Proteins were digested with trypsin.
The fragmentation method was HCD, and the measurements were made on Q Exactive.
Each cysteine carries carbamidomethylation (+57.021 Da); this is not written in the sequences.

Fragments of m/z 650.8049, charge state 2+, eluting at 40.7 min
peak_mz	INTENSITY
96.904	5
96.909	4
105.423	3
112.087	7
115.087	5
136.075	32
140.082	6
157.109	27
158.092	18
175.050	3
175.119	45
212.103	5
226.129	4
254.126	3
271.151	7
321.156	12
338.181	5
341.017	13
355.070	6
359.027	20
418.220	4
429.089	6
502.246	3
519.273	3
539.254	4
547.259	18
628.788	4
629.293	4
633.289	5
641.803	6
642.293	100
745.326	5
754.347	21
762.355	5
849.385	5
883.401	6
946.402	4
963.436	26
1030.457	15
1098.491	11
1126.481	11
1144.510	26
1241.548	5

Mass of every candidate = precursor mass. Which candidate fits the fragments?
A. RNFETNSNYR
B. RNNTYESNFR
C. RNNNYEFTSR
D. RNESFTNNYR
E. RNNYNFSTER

A: RNFETNSNYR. Matches among the b and y ions: 14 for A, 5 for B, 5 for C, 8 for D and 5 for E.

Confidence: 99%
Fragment assignments:
mz,ion
642.293,prec-NH3(2+)
175.119,y1
136.075,Y immonium
157.109,y1-H2O
963.436,b8
1144.510,y9
754.347,y6
158.092,y1-NH3
547.259,b4
1030.457,y8
321.156,y2-NH3
1098.491,a9
1126.481,b9
112.087,R-NH3 immonium
271.151,b2
641.803,prec-H2O(2+)
883.401,y7
338.181,y2
849.385,b7
762.355,b6
745.326,b6-NH3
418.220,b3
946.402,b8-NH3
539.254,y4
254.126,b2-NH3